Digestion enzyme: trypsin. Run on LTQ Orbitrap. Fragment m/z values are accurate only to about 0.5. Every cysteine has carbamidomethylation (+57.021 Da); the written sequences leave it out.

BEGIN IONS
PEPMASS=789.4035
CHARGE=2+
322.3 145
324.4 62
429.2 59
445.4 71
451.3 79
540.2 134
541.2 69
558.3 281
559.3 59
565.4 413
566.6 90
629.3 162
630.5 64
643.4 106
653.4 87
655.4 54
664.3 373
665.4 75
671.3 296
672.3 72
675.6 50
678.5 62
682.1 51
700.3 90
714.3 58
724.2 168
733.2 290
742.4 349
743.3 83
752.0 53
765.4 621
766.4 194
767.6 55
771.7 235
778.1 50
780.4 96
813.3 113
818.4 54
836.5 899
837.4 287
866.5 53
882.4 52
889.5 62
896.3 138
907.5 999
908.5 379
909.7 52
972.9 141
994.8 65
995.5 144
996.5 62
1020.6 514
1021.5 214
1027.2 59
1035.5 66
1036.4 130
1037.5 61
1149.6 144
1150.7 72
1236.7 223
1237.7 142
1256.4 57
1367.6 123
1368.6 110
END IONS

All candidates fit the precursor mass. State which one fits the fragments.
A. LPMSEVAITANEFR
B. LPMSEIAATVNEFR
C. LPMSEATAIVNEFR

Answer: B
Count the b and y ions that match: 11 for A, 18 for B and 13 for C.

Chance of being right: 0.99
Peak labels: 322.3: y2; 429.2: b4; 451.3: y3; 540.2: b5-H2O; 558.3: b5; 559.3: b5 isotope; 565.4: y4; 566.6: y4 isotope; 643.4: a6; 653.4: b6-H2O; 664.3: y5; 665.4: y5 isotope; 671.3: b6; 672.3: b6 isotope; 714.3: a7; 733.2: y13++; 742.4: b7; 743.3: b7 isotope; 765.4: y6; 766.4: y6 isotope; 780.4: precursor-H2O++; 813.3: b8; 818.4: y7-H2O; 836.5: y7; 837.4: y7 isotope; 889.5: y8-H2O; 907.5: y8; 908.5: y8 isotope; 995.5: b10-H2O; 1020.6: y9; 1021.5: y9 isotope; 1149.6: y10; 1150.7: y10 isotope; 1236.7: y11; 1237.7: y11 isotope; 1367.6: y12; 1368.6: y12 isotope